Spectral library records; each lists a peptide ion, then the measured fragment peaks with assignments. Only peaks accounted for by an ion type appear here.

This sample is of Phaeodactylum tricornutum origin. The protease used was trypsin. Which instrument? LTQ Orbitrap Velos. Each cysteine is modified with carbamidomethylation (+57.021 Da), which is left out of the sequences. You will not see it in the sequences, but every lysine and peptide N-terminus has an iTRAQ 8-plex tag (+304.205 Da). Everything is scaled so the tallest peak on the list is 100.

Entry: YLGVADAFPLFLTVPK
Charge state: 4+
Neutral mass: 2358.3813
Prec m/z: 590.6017
m/z | Int. % | ion
548.368 | 100.0 | y2
274.688 | 51.6 | y2++
638.379 | 49.4 | b3
451.316 | 30.4 | y1
737.449 | 24.3 | b4
1141.613 | 22.9 | b8
994.548 | 15.4 | b7
468.273 | 11.8 | b1
748.480 | 7.4 | y4
923.511 | 6.1 | b6
647.434 | 5.6 | y3
305.211 | 5.3 | tag ion
136.075 | 5.1 | immonium Y
END
Posterior probability: 99%

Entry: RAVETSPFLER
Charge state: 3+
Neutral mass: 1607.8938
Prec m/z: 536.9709
m/z | Int. % | ion
175.119 | 100.0 | y1
661.366 | 63.0 | y5
474.772 | 54.9 | b6++
596.832 | 45.8 | b8++
331.187 | 40.1 | y5++
531.300 | 33.7 | prec-NH3+++
748.399 | 29.8 | y6
530.966 | 28.1 | prec-H2O+++
380.733 | 26.8 | b4++
849.446 | 25.7 | y7
465.766 | 25.6 | b6-H2O++
102.055 | 20.8 | immonium E
948.541 | 20.6 | b6
717.895 | 19.4 | b10++
431.255 | 19.0 | b5++
515.325 | 18.5 | b2-NH3
644.860 | 18.1 | b9-NH3++
523.300 | 17.2 | b7++
231.158 | 14.6 | b1++
614.393 | 14.0 | b3-NH3
END
Posterior probability: 99%